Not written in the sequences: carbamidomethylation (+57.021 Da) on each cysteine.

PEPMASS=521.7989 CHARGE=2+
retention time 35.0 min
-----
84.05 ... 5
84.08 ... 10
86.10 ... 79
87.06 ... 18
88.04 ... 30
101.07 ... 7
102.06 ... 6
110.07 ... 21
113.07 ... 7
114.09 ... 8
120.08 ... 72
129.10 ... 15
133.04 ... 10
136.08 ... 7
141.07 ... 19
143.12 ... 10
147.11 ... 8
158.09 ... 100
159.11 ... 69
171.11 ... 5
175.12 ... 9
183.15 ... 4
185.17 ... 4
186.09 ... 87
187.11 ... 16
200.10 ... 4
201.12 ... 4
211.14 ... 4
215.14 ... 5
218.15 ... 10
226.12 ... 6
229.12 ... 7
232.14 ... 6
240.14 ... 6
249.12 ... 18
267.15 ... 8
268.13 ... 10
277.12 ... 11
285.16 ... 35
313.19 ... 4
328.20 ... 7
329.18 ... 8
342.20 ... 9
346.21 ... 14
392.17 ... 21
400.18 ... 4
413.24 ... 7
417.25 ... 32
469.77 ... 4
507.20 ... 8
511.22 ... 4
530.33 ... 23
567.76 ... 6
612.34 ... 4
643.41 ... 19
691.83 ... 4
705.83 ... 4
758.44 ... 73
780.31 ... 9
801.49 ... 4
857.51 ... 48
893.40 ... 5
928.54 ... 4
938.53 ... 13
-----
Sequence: NAVDLLAQAK [99%]
Formula: C45H79N13O15
Matched intensity: 64%
Protein match: SIS domain-containing protein (GPY51_00100, A0A6L9JLR2)
Observed mass: 1041.583 Da
Residues whose order the peaks leave open: none
Peak annotations: 84.05 (Imm-Q-NH3), 84.08 (Imm-K-NH3), 86.10 (Imm-L/I), 87.06 (a1), 88.04 (Imm-D), 101.07 (Imm-Q), 129.10 (y1-H2O), 143.12 (int AV-CO), 147.11 (y1), 158.09 (a2), 171.11 (int AV), 186.09 (b2), 200.10 (int AQ), 201.12 (y2-NH3), 218.15 (y2), 229.12 (int DL), 267.15 (b3-H2O), 268.13 (b3-NH3), 285.16 (b3), 313.19 (int LAQ), 328.20 (y3-H2O), 329.18 (y3-NH3), 342.20 (int DLL), 346.21 (y3), 400.18 (b4), 413.24 (int DLLA), 417.25 (y4), 530.33 (y5), 643.41 (y6), 758.44 (y7), 857.51 (y8), 928.54 (y9)

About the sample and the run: organism=Photorhabdus laumondii. The proteins underwent trypsin digestion. Instrument = Q Exactive.